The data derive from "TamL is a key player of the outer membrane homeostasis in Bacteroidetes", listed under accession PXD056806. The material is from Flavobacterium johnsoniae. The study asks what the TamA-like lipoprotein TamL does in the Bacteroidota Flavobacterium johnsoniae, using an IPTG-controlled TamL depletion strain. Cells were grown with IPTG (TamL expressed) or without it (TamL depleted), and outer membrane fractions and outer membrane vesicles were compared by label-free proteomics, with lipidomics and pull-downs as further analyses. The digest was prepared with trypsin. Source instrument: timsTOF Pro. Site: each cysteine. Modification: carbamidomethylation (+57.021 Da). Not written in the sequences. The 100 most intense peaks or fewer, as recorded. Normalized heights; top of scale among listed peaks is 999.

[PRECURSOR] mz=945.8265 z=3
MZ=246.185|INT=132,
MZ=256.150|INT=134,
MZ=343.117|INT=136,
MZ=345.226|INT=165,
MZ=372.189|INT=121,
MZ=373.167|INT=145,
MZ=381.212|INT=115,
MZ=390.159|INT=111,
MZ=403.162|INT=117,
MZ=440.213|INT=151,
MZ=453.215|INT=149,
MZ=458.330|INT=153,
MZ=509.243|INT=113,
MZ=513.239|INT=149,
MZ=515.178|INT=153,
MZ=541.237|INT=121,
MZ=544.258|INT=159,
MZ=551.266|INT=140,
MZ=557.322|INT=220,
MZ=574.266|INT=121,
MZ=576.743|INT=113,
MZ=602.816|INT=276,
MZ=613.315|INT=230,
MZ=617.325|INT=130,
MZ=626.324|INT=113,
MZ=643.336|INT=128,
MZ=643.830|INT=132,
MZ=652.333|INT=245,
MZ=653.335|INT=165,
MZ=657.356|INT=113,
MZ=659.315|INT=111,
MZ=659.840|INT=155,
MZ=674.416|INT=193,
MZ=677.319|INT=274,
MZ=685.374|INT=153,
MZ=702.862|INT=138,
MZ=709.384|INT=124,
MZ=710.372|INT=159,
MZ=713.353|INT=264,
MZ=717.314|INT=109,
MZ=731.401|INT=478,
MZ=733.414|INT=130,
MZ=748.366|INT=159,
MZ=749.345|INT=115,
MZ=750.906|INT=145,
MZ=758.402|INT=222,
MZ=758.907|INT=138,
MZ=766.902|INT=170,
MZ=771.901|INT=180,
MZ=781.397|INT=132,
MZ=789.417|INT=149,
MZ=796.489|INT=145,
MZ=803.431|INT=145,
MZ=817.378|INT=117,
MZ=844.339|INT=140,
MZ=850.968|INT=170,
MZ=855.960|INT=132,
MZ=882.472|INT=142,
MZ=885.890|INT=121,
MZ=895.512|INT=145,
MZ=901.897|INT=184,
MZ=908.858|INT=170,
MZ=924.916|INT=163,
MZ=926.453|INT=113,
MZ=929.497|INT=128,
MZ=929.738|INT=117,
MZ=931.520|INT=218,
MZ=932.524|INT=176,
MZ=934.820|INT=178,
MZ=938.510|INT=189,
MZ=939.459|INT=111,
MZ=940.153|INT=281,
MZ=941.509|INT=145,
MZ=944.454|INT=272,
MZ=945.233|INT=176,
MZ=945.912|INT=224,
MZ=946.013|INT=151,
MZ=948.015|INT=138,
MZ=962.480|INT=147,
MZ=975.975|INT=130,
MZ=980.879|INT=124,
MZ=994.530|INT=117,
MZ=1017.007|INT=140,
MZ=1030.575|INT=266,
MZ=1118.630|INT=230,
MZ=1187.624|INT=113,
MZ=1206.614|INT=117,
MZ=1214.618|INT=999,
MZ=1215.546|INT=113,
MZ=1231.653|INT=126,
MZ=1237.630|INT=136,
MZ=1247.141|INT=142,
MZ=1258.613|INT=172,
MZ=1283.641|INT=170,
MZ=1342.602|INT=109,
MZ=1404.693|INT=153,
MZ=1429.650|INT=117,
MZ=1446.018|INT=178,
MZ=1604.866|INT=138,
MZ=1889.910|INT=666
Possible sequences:
1. FTVNGGTANVGTIALTSNSNELSEIVVK: 90%
Modifications: none
Molecular formula: C122H203N33O44
Theoretical neutral mass: 2834.4662 Da
Mass error: -3.0 ppm
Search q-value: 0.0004
Precursor neutral mass: 2834.458 Da
Fragment annotation: b13-18 at 1214.618, prec-17(3+) at 940.153, b7 at 677.319, y9 at 1030.575, y14-17(2+) at 758.402, y6 at 674.416, y14(2+) at 766.902, y13(2+) at 710.372, b8 at 748.366, y12(2+) at 659.840, y4 at 458.330, y14-17(2+) 13C at 758.907, y2 at 246.185, y18-17(2+) at 929.497, y11 at 1231.653, TVNG internal at 372.189, y24(2+) at 1187.624, TSNS internal at 390.159, b7-18 at 659.315